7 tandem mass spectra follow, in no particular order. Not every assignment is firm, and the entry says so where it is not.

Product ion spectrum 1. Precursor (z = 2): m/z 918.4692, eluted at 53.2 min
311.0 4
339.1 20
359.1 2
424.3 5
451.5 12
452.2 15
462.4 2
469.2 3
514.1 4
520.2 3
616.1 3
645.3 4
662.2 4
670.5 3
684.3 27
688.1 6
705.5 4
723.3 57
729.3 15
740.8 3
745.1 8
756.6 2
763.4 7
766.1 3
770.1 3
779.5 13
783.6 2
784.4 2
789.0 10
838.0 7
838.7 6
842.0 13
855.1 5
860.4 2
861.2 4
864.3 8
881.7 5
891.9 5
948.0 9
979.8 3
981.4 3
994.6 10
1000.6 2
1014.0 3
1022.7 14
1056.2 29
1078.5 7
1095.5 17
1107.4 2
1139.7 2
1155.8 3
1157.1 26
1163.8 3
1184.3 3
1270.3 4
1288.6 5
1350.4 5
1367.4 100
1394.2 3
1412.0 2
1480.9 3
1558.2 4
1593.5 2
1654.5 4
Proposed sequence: (+57.02)-QGLLPLTFADPSDYNK (outside chance, 35%)
Peak annotations: y12 at 1367.4, y6 at 723.3, y9 at 1056.2, y12^2 at 684.3, y10 at 1157.1, b3-17 at 339.1, b10-18 at 1095.5, b4-17 at 452.2, y7 at 838.0, b7-17 at 763.4, y12-17 at 1350.4, b6-17 at 662.2, y11 at 1270.3, y13^2 at 740.8, b9-17 at 981.4, b4 at 469.2, y14 at 1593.5

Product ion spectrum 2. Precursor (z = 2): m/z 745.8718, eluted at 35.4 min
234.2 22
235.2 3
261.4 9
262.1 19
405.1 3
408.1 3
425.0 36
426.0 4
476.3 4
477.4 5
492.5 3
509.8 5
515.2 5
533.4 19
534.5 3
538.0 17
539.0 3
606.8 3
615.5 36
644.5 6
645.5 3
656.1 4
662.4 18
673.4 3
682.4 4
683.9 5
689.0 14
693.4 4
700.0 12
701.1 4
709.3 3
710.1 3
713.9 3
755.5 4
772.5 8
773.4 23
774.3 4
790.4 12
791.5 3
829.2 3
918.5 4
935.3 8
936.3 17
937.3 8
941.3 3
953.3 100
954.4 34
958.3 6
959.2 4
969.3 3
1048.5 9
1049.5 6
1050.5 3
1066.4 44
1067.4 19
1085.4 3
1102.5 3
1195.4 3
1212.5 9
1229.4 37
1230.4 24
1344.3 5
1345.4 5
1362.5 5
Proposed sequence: (+57.02)-GFYIYQEGSKNK (probable, 90%)
Chemical formula: C68H99N17O21 | Protein: Trifunctional enzyme subunit alpha, mitochondrial (Hadha, Q8BMS1)
Peak annotations: y8 at 953.3, y9 at 1066.4, y10 at 1229.4, y10^2 at 615.5, b3 at 425.0, y8 M+1 at 954.4, y7-17 at 773.4, a2 at 234.2, y5 at 533.4, y9 M+1 at 1067.4, b2 at 262.1, y6 at 662.4, b4 at 538.0, y8-17 at 936.3, y11^2 at 689.0, y7 at 790.4, b10-18 or y10-17 at 1212.5, y9-18 at 1048.5, y8-17 M+1 at 937.3, y8-18 at 935.3, b7 at 958.3, y5-18 at 515.2, y8^2 at 477.4, y7-17 M+1 at 774.3, b3 M+1 at 426.0, b7 M+1 at 959.2, y4 at 476.3, b6 at 829.2, b4 M+1 at 539.0, y5 M+1 at 534.5, y7 M+1 at 791.5, b9-17 at 1085.4, b9 at 1102.5, b7-17 at 941.3

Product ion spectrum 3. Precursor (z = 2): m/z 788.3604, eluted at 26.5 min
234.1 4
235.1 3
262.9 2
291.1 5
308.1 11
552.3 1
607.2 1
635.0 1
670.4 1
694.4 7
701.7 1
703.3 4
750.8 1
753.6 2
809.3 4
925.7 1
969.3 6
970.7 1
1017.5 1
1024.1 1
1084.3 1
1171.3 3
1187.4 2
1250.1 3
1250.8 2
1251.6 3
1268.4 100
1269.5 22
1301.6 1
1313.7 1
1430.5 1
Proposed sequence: (+57.02)-IHPSDSDTNYNQK (favoured, 80%)
Peak annotations: y11 at 1268.4, y11 M+1 at 1269.5, b2 at 308.1, y8 at 969.3, b2-17 at 291.1, y12^2 at 703.3, b7 at 809.3, y11-17 at 1251.6, y10 at 1171.3, b10 at 1187.4, b5 at 607.2

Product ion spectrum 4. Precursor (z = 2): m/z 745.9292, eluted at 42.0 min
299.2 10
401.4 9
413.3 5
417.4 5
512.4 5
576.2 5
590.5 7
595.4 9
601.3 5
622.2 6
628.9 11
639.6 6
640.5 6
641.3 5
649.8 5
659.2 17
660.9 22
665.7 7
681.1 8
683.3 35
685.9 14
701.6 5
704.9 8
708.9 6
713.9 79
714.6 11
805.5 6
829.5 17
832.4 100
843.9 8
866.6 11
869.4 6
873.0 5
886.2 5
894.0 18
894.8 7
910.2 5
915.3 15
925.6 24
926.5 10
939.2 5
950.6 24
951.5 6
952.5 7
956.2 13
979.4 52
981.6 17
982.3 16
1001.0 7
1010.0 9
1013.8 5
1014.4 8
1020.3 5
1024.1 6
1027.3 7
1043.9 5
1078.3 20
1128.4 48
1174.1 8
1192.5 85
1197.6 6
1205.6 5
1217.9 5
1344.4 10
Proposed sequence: (+57.02)-IKNVM(+15.99)PLSAGLFK (favoured, 80%)
Peak annotations: y8 at 832.4, y11 at 1192.5, y9 at 979.4, y12^2 at 660.9, y10 at 1078.3, b5 at 659.2, b8 at 956.2, b2 at 299.2, b12 at 1344.4, b9 at 1027.3, b11 at 1197.6, y6 at 622.2, b7 at 869.4, b3 at 413.3, b8-17 at 939.2

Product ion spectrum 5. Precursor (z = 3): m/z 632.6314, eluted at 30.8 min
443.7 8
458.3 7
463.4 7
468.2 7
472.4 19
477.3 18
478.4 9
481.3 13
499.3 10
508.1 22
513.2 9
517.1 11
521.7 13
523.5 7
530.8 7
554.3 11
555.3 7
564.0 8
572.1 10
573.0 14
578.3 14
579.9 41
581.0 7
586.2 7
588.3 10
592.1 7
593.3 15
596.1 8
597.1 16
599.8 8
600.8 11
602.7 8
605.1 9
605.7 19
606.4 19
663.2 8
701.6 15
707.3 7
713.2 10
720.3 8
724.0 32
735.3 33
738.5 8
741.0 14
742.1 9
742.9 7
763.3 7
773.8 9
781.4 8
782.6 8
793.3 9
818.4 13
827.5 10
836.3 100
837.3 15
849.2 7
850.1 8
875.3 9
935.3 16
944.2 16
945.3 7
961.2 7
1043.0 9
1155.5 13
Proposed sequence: QNKAEGLGM(+31.99)VTEEGSGEK (probable, 90%)
Chemical formula: C75H126N22O33S | Protein: Ryanodine receptor 2 (Ryr2, E9Q401)
Peak annotations: y8 at 836.3, y7 at 735.3, y6 at 606.4, b9-18^2 at 472.4, y5 at 477.3, y9 at 935.3, y8 M+1 at 837.3, y11^2 at 578.3, y11 at 1155.5, y8-18 or y16-18^2 at 818.4, b9^2 at 481.3, b5-17 at 554.3, y16^2 at 827.5, y6-18 at 588.3, b15^2 at 782.6, y13^2 at 663.2, b8-17 at 781.4, b10^2 at 530.8, y15^2 at 763.3, y9^2 at 468.2

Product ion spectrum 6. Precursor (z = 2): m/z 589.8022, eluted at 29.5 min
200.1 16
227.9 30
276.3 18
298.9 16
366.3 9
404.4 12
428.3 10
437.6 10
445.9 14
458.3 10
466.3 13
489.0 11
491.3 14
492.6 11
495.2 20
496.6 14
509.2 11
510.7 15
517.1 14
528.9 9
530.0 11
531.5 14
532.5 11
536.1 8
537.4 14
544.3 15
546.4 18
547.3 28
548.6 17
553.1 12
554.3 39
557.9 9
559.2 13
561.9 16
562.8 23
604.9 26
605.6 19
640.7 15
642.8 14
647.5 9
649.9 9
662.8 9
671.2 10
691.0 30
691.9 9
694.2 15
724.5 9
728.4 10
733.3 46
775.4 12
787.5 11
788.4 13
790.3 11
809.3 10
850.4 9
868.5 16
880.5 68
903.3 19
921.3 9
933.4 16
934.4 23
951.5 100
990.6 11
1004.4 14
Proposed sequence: (+57.02)-AVAFQNSQTR (uncertain, 60%)
Peak annotations: y8 at 951.5, y7 at 880.5, y6 at 733.3, b2 at 227.9, b8 at 903.3, y2 at 276.3, a2 at 200.1, b9 at 1004.4, y4 at 491.3, b7 at 775.4, b6-17 at 671.2, b4-18 at 428.3

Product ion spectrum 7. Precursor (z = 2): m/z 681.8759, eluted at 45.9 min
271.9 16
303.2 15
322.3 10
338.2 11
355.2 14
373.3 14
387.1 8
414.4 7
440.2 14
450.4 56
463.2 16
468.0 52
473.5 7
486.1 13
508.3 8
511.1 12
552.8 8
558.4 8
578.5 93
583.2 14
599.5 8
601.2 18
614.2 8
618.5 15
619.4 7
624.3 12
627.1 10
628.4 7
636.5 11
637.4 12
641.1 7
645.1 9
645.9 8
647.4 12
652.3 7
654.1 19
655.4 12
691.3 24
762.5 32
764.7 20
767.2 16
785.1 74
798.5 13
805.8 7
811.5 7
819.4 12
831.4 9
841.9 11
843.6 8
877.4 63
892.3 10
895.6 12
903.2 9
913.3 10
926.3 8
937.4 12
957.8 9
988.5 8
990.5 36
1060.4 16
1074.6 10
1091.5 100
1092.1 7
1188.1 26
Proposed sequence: (+57.02)-TLTIDAIQFQR (favoured, 70%)
Peak annotations: y9 at 1091.5, y4 at 578.5, b7 at 785.1, y7 at 877.4, y3 at 450.4, y8 at 990.5, y6 at 762.5, y5 at 691.3, b5 at 601.2, b2 at 271.9, b9 at 1060.4, y2 at 303.2, b3 at 373.3, b5-18 at 583.2, b3-18 at 355.2, b4 at 486.1, b8 at 913.3, y9-17 at 1074.6

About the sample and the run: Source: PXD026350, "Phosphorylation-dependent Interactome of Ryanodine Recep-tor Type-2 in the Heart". The material is from Mus musculus. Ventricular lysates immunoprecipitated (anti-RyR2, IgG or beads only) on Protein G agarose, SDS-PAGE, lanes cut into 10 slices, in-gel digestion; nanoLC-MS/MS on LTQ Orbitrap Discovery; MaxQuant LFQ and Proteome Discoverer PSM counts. Sample conditions: material: heart ventricle lysate. enzyme=trypsin. The measurements used LTQ Orbitrap Discovery as the mass spectrometer and CID for fragmentation. Low-resolution MS/MS; allow 0.5 m/z on fragment masses.